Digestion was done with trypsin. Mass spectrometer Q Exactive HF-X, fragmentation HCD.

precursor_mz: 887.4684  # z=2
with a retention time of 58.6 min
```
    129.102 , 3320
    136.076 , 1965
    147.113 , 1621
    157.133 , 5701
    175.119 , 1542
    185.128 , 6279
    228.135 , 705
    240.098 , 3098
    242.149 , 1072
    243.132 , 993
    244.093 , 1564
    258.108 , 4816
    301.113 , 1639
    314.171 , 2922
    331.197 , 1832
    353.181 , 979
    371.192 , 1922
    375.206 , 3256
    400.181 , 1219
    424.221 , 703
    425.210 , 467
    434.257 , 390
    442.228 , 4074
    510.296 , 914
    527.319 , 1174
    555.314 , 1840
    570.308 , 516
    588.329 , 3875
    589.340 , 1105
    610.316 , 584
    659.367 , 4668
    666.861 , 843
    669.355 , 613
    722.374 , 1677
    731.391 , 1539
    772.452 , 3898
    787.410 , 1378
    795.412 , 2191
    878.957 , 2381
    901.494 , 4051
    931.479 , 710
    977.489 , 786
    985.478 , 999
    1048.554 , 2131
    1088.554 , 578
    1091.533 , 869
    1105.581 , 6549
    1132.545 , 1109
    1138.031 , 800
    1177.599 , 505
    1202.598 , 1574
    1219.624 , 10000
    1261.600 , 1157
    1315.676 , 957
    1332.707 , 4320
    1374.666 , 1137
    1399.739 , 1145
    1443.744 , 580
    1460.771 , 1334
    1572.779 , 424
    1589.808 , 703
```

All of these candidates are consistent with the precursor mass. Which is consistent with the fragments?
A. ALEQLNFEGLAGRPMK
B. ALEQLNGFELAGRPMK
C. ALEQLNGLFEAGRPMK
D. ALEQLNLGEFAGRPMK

(B)

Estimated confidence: confident, 99%
Explained peaks: 147.11: y_1, 375.21: y_3, 588.33: y_5, 659.37: y_6, 772.45: y_7, 901.49: y_8, 1048.55: y_9, 1105.58: y_10, 1219.62: y_11, 610.32: y_11^2, 1332.71: y_12, 666.86: y_12^2, 1460.77: y_13, 1589.81: y_14, 795.41: y_14^2, 185.13: b_2, 314.17: b_3, 442.23: b_4, 555.31: b_5, 669.36: b_6, 1399.74: b_13, 129.10: y_1-H2O, 1088.55: y_10-NH3, 1202.60: y_11-NH3, 1315.68: y_12-NH3, 1443.74: y_13-NH3, 722.37: y_13-NH3^2, 1572.78: y_14-NH3, 424.22: b_4-H2O, 157.13: a_2, 527.32: a_5, 878.96: precursor-NH3^2, 228.14: internal LN, 240.10: internal EQ-H2O, 242.15: internal QL, 243.13: internal LE, 258.11: internal EQ, 353.18: internal LEQ-H2O, 371.19: internal LEQ